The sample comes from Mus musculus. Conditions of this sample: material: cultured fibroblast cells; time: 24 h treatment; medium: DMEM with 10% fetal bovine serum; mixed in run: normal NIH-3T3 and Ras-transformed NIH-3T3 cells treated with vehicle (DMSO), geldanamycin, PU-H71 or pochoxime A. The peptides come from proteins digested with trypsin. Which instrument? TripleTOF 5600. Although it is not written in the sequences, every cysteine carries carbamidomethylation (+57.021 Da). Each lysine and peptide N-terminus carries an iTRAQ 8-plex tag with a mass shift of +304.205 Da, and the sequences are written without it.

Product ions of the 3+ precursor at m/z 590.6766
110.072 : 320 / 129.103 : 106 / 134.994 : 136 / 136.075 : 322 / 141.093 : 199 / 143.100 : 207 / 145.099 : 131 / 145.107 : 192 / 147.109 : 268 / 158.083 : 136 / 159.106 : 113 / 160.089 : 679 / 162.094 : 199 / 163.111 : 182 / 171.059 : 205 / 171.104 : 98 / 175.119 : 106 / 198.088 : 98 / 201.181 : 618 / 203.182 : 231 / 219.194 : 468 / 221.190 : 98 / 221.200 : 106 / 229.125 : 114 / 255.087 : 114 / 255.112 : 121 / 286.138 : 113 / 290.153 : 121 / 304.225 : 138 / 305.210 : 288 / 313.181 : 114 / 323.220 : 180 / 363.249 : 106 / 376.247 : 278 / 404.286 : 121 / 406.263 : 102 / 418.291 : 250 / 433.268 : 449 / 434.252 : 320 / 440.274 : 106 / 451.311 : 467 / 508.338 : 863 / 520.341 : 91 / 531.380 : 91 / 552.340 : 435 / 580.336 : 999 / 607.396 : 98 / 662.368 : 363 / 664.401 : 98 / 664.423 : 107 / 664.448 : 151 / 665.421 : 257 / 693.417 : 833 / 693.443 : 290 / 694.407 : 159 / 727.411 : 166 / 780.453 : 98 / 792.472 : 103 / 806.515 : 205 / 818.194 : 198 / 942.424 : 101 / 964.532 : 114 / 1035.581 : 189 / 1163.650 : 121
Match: AGFLIGDGAGVGK [99%]
Elemental formula: C66[13C]14H132N20[15N]2O22
Error: -12.3 ppm
Intensity explained: 40%
What each peak is:
y1: 451.311
y2: 508.338
y3: 607.396
y4: 664.423
y6: 792.472
y8: 964.532
b1: 376.247
b2: 433.268
b3: 580.336
b4: 693.417
b5: 806.515
b8: 1035.581
b10: 1163.650
a3: 552.340
a4: 665.421
IGD internal: 286.138
cleaved tag: 305.210